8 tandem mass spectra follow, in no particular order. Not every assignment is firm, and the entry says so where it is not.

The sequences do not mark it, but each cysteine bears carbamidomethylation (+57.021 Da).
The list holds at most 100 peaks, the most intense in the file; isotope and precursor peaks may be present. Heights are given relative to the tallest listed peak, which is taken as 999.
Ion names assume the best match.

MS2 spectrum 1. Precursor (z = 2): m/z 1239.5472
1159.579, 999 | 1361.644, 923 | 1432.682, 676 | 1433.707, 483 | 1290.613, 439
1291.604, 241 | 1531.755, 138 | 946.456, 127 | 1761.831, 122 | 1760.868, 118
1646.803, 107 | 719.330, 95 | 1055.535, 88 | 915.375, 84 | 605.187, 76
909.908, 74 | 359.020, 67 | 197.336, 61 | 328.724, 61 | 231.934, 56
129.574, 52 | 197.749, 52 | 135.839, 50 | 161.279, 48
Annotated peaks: 605.187 (b6+); 719.330 (y6+); 946.456 (y8+); 1159.579 (y11+); 1290.613 (y12+); 1361.644 (y13+); 1432.682 (y14+); 1531.755 (y15+)
Plausible peptides:
1. MAGDDDINDVAAMGGVNLAEESQR, probability 0.90

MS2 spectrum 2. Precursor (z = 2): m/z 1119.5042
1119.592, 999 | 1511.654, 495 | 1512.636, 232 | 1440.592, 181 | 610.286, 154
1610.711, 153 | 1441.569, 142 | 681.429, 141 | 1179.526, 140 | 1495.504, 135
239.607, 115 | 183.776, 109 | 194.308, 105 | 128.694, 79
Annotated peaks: 610.286 (b6-H2O+); 1179.526 (y11+); 1440.592 (y13+); 1511.654 (y14+); 1610.711 (y15+)
Plausible peptides:
1. ELGDNVVACTGCVTSEADVNK, probability 0.60
2. anything else, probability 0.40

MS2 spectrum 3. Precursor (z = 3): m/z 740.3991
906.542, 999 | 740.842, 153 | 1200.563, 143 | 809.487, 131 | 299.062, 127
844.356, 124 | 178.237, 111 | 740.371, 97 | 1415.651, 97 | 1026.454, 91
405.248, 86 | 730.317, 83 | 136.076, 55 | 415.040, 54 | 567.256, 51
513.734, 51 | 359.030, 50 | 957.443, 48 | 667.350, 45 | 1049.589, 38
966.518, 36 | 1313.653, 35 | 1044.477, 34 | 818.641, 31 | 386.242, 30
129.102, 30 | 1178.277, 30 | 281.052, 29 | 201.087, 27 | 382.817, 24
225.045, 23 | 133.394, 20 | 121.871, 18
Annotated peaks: 129.102 (y1-H2O+); 136.076 (Y immonium); 386.242 (y4+); 405.248 (y8++); 513.734 (b9-H2O++); 567.256 (b5+); 730.317 (b6+); 809.487 (y8+); 844.356 (b7+); 906.542 (y9+); 957.443 (b8+); 1026.454 (b9-H2O+); 1044.477 (b9+); 1200.563 (b11+); 1313.653 (b12+)
Plausible peptides:
1. HEQTAYNLSVGLPPVLNPAAK, probability 0.90

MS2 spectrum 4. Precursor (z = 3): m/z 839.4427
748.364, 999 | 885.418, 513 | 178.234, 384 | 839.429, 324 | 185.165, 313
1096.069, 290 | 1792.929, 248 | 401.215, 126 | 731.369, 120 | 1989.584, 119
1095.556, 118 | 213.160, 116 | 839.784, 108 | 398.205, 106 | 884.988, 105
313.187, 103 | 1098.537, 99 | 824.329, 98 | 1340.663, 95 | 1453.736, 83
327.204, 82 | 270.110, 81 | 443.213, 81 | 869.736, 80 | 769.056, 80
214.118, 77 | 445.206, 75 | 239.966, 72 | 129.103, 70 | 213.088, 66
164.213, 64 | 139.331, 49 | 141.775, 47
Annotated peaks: 185.165 (a2+); 213.160 (b2+); 214.118 (internal VN); 270.110 (internal PGD); 327.204 (b3+); 398.205 (internal PGDK); 443.213 (y7++); 445.206 (internal PEAF); 748.364 (y6+); 884.988 (b16++); 885.418 (y7+); 1095.556 (y19++); 1098.537 (y9+); 1340.663 (y11+); 1453.736 (y12+); 1792.929 (y15+)
Plausible peptides:
1. LVNPGDKPEILLENVHPEAFER, probability 0.90

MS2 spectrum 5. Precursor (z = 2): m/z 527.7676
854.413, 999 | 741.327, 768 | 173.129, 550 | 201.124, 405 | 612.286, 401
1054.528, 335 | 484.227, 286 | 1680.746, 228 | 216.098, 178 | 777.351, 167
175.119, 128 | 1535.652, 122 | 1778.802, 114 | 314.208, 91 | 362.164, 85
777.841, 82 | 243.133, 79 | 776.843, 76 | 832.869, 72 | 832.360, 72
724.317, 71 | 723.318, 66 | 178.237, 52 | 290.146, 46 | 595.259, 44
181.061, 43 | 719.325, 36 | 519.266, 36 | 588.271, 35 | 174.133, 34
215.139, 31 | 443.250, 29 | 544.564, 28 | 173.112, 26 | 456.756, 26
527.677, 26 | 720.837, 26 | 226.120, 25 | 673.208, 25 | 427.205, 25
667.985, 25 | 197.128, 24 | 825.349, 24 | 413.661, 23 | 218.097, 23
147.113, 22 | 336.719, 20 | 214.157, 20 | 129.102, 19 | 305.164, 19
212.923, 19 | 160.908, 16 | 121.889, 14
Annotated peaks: 173.129 (a2+); 174.133 (a2+ 13C); 175.119 (y1+); 201.124 (b2+); 215.139 (internal LE-CO); 243.133 (internal LE); 290.146 (y2+); 314.208 (b3+); 362.164 (y6-H2O++); 427.205 (y3+); 443.250 (b4+); 484.227 (y4+); 595.259 (y5-NH3+); 612.286 (y5+); 723.318 (y6-H2O+); 741.327 (y6+); 854.413 (y7+); 1054.528 (precursor+)
Plausible peptides:
1. SLLEQGHDR, probability 0.99

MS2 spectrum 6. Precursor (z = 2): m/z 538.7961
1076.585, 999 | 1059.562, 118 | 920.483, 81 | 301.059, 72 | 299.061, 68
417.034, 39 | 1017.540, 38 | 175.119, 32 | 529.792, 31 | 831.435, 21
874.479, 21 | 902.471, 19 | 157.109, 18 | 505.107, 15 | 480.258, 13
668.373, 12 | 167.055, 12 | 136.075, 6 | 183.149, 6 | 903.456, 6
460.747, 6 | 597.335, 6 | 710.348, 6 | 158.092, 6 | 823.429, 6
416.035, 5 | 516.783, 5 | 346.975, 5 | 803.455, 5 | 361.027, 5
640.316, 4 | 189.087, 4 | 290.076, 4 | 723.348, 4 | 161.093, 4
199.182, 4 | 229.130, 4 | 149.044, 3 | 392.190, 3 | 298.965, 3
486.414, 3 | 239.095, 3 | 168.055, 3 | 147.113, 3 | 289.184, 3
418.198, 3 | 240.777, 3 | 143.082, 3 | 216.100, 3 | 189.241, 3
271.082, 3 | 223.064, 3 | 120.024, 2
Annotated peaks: 136.075 (Y immonium); 157.109 (y1-H2O+); 158.092 (y1-NH3+); 175.119 (y1+); 229.130 (y2-NH3+); 392.190 (y3-NH3+); 460.747 (y8++); 480.258 (y4+); 529.792 (precursor-H2O++); 597.335 (b5+); 668.373 (b6+); 710.348 (y6+); 823.429 (y7+); 831.435 (b7+); 874.479 (a8+); 902.471 (b8+); 903.456 (y8-NH3+); 920.483 (y8+); 1076.585 (precursor+)
Plausible peptides:
1. RPLTEAYAR, probability 0.90

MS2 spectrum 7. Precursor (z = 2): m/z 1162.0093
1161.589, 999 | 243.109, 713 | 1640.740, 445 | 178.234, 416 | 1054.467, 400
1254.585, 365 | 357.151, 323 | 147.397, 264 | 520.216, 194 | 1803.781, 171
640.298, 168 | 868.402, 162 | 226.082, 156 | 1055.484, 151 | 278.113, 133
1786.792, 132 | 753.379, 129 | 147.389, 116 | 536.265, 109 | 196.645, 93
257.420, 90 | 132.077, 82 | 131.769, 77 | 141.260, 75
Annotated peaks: 226.082 (b2-NH3+); 243.109 (b2+); 278.113 (internal NY); 357.151 (b3+); 520.216 (b4+); 640.298 (y5+); 753.379 (y6+); 868.402 (y7+); 1054.467 (y9+); 1254.585 (y11+); 1640.740 (y15+); 1786.792 (y16-NH3+); 1803.781 (y16+)
Plausible peptides:
1. NQNYYGSQNSIADDINDTYK, probability 0.90

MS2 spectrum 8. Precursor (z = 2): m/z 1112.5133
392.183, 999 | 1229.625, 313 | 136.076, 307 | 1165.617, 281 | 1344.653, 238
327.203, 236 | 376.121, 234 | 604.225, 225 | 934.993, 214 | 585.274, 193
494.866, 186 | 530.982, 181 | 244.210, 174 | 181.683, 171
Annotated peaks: 136.076 (Y immonium); 392.183 (b3+); 585.274 (y4+); 1229.625 (y10+); 1344.653 (y11+)
Plausible peptides:
1. YLDMEDIDPTLAYVQYM(+15.99)K, probability 0.60
2. anything else, probability 0.40

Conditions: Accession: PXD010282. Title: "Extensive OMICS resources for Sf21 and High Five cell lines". The study covers Spodoptera frugiperda and Trichoplusia ni. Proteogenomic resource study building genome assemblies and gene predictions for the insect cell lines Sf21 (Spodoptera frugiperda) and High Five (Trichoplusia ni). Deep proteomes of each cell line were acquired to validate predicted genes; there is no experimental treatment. Peptides were generated by digestion with trypsin. Fragment peaks have been charge-reduced to 1+ wherever their charge could be determined.